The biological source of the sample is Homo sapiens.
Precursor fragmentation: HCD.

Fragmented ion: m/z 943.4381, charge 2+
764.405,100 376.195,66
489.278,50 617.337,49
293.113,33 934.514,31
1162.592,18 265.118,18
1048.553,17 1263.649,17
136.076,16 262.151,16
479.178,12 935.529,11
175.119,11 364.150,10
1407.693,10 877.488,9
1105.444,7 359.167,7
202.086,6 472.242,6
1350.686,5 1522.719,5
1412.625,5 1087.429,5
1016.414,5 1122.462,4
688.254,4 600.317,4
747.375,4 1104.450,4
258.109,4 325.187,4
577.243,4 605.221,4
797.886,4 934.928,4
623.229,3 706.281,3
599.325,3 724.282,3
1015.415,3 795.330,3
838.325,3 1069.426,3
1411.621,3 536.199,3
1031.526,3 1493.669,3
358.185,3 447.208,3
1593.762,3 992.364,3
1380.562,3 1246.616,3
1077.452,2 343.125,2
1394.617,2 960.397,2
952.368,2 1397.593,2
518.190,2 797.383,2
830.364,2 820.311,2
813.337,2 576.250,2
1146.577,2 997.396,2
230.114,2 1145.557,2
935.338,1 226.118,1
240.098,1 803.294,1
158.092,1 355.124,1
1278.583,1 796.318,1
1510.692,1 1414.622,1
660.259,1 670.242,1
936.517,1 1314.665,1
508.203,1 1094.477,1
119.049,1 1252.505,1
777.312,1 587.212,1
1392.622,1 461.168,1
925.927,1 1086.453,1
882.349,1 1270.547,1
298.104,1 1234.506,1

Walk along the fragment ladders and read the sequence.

Precursor m/z = 943.4381, charge = 2+, neutral mass = 1884.862 Da.

The y-ion series, read from the C-terminus, with a start of 19.018 (water plus a proton):
y1 175.119: +156.101 = R
y2 262.151: +87.032 = S
y3 376.195: +114.044 = N
y4 489.278: +113.083 = L/I
y5 617.337: +128.059 = Q
y6 764.405: +147.068 = F
y7 877.488: +113.083 = L/I
y8 934.514: +57.026 = G
y9 1048.553: +114.039 = N
y10 1162.592: +114.039 = N
y11 1263.649: +101.057 = T
y12 1350.686: +87.037 = S
y13 1407.693: +57.007 = G
y14 1522.719: +115.026 = D
y15 1593.762: +71.043 = A
Subtract the last y ion from the whole peptide (MH+): 292.11 = possibly E + Y (order not shown)

From a start of one proton (1.007), the b ions read from the N-terminal end:
b2 293.113: +292.106 = possibly E + Y (order not shown)
b3 364.150: +71.037 = A
b4 479.178: +115.028 = D
b5 536.199: +57.021 = G
b6 623.229: +87.030 = S
b7 724.282: +101.053 = T
b8 838.325: +114.043 = N
b9 952.368: +114.043 = N
b11 1122.462: +170.094 = possibly A + V, or G + L/I (order not shown)
b13 1397.593: +275.131 = possibly F + Q, or K + M(+15.99) (order not shown)
b14 1510.692: +113.099 = L/I
The gap from the last b ion to the whole peptide (MH+, less water) is 357.17, which corresponds to unidentified residues

Together the steps give <gap 292.106>ADGSTNNGLFQLNSR, with each open stretch written as its mass. L is written for L/I.

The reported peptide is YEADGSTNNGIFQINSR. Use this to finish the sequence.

YE accounts for the 292.106 gap (calc. 292.106).
Calculated mass 1884.860 Da; observed 1884.862 Da.

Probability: 99%
Matched peaks: y1 at 175.12, y2 at 262.15, y3 at 376.20, y4 at 489.28, y5 at 617.34, y6 at 764.41, y7 at 877.49, y8 at 934.51, y9 at 1048.55, y10 at 1162.59, y11 at 1263.65, y12 at 1350.69, y13 at 1407.69, y14 at 1522.72, y15 at 1593.76, y15(2+) at 797.38, b2 at 293.11, b3 at 364.15, b4 at 479.18, b5 at 536.20, b6 at 623.23, b7 at 724.28, b8 at 838.33, b9 at 952.37, b11 at 1122.46, b13 at 1397.59, b14 at 1510.69, y1-17 at 158.09, y3-18 at 358.19, y3-17 at 359.17, y4-17 at 472.24, y5-18 at 599.33, y5-17 at 600.32, y6-17 at 747.38, y9-17 at 1031.53, y10-17 at 1145.56, y11-17 at 1246.62, b4-18 at 461.17, b5-18 at 518.19, b6-18 at 605.22, b7-18 at 706.28, b8-18 at 820.31, b9-17 at 935.34, b10-17 at 992.36, b11-18 at 1104.45, b11-17 at 1105.44, b12-17 at 1252.51, b13-17 at 1380.56, b14-17 at 1493.67, a2 at 265.12, a5 at 508.20, a11 at 1094.48, precursor-17(2+) at 934.93, immonium Y at 136.08, y15(2+) 13C at 797.89